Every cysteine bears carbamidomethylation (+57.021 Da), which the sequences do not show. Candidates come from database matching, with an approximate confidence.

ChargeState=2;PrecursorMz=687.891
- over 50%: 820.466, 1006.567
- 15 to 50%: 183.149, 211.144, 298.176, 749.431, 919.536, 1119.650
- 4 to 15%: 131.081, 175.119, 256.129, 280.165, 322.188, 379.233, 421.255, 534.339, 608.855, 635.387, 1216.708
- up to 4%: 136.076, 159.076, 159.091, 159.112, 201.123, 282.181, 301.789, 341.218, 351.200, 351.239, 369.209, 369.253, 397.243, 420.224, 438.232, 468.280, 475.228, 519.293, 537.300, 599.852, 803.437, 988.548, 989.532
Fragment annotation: 175.119 -> y_1 | 322.188 -> y_2 | 421.255 -> y_3 | 534.339 -> y_4 | 635.387 -> y_5 | 749.431 -> y_6 | 820.466 -> y_7 | 919.536 -> y_8 | 1006.567 -> y_9 | 1119.650 -> y_10 | 1216.708 -> y_11 | 608.855 -> y_11 2+ | 159.076 -> b_2 | 256.129 -> b_3 | 369.209 -> b_4 | 803.437 -> y_7-NH3 | 988.548 -> y_9-H2O | 989.532 -> y_9-NH3 | 599.852 -> y_11-H2O 2+ | 351.200 -> b_4-H2O | 438.232 -> b_5-H2O | 537.300 -> b_6-H2O | 131.081 -> a_2 | 341.218 -> a_4 | 183.149 -> int(PL-CO) | 201.123 -> int(LS) | 211.144 -> int(PL) | 280.165 -> int(PLS-H2O) | 282.181 -> int(APL) | 298.176 -> int(PLS) | 397.243 -> int(PLSV) | 468.280 -> int(PLSVA)
Top hit: SAPLSVANTLVFR, firm, 99%
Chemical formula: C62H103N17O18; Monoisotopic mass: 1373.7667 Da; Explained intensity: 95%; Bonds covered: 11 of 12; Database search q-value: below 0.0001; Species: Sordaria macrospora; Measured neutral mass: 1373.767 Da

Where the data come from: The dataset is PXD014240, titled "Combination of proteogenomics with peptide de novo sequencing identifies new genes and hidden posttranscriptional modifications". The material is from Sordaria macrospora. Conditions of this sample: strain: R19027 (wild type); genotype: wild type; genome: PRJNA391581; material: mycelium; time: 7 days; medium: BMM liquid medium; method: trypsin digestion, pH 8. Enzymatic digestion was performed using trypsin.